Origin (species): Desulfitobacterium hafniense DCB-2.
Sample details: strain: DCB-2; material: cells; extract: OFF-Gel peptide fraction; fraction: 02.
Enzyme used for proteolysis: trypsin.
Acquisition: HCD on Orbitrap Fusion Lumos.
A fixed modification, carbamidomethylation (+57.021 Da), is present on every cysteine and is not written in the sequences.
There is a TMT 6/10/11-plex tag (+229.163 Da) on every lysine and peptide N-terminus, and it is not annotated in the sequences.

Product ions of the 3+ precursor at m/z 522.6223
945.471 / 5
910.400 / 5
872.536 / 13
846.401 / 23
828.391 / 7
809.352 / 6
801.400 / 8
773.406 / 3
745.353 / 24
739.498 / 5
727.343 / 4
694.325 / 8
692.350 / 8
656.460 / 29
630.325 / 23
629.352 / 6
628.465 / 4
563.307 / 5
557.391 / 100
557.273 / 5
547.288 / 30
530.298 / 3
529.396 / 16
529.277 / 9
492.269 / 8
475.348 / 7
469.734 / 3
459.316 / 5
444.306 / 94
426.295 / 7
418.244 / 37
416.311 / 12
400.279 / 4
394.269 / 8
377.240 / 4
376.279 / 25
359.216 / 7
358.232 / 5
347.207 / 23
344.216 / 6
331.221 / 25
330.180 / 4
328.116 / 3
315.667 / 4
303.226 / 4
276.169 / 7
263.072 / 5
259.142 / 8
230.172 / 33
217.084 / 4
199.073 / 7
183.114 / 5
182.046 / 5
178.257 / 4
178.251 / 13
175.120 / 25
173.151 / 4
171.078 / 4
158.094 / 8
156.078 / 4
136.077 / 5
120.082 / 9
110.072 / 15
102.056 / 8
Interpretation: TLIVTDM[Oxidation]EAATR
Confidence in the match: near certain
Lower-ranked matches: nothing close
PTMs: oxidation on M7 | Molecular formula: C63[13C]4H117N16[15N]O23S | Calculated mass: 1564.8333 Da | Precursor error: +7.5 ppm | Bonds covered: 11 of 11 | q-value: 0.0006 | Stretches of unproven order: none
Annotation: 102.056: immonium E; 158.094: y1-NH3; 175.120: y1; 199.073: int(TD-H2O); 217.084: int(TD); 230.172: whole tag; 259.142: y2-NH3; 263.072: int(DM[Oxidation]); 276.169: y2; 303.226: a1; 330.180: y3-NH3; 331.221: b1; 347.207: y3; 416.311: a2; 418.244: y4; 426.295: b2-H2O; 444.306: b2; 529.277: y5-H2O; 529.396: a3; 547.288: y5; 557.391: b3; 628.465: a4; 630.325: y6-CH4SO; 656.460: b4; 694.325: y6; 739.498: b5-H2O; 745.353: y7-CH4SO; 809.352: y7; 846.401: y8-CH4SO; 872.536: b6; 910.400: y8; 945.471: y9-CH4SO